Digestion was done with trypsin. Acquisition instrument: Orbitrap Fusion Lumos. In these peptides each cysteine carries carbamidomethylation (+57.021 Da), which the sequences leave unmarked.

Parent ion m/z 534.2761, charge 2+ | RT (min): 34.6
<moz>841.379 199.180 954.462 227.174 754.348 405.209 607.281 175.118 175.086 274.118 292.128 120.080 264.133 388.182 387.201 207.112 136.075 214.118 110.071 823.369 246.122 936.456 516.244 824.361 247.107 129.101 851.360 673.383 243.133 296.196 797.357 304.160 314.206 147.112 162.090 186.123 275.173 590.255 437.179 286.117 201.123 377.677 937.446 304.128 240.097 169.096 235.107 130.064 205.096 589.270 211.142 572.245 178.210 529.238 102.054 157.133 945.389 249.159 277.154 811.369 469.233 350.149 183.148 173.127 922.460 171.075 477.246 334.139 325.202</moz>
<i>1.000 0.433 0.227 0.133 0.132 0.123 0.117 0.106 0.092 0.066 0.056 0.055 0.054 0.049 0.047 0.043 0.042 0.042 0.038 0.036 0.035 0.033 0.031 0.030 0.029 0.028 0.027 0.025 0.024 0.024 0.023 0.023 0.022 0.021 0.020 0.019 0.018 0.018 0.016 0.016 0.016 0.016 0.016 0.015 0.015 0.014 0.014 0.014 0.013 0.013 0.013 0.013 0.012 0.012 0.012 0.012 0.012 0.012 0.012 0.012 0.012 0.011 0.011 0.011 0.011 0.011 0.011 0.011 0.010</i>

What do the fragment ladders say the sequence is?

The 2+ precursor ion, m/z 534.2761, has neutral mass 1066.538 Da.

Series: y; read from: C-terminus; start: water plus a proton (19.018):
y1 175.118: +156.100 = R
y2 304.160: +129.042 = E
y3 405.209: +101.049 = T
y? 607.281: +202.072 = a gap that could be A + M, or D + S
y? 754.348: +147.067 = F
y? 841.379: +87.031 = S
y? 954.462: +113.083 = L/I
Remaining mass between the last y ion and MH+: 113.08 = L/I

The b series goes from the N-terminus, and its starting value is a proton (1.007):
b2 227.174: +226.167 = a mass that would fit L/I + L/I
b3 314.206: +87.032 = S

Partial sequence: LLSF<gap 202.072>TER. Read L as L or I.

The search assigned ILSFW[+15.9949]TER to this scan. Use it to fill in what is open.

W[+15.9949] accounts for the 202.072 gap (calc. 202.074).
Whole peptide: calculated 1066.545 Da, measured 1066.538.

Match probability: 90%
Peak labels: {"E immonium": 102.054, "F immonium": 120.080, "int LS-CO": 173.127, "y1": 175.118, "a2": 199.180, "int LS": 201.123, "int SF-CO": 207.112, "b2": 227.174, "int SF": 235.107, "int W[+15.9949]T-H2O": 286.117, "b3-H2O": 296.196, "int W[+15.9949]T": 304.128, "y2": 304.160, "b3": 314.206, "int FW[+15.9949]": 350.149, "y5^2": 377.677, "y3-H2O": 387.201, "y3-NH3": 388.182, "y3": 405.209, "int SFW[+15.9949]": 437.179, "y4-H2O": 589.270, "y4-NH3": 590.255, "y4": 607.281, "y5": 754.348, "y6-H2O": 823.369, "y6-NH3": 824.361, "y6": 841.379, "y7-H2O": 936.456, "y7": 954.462}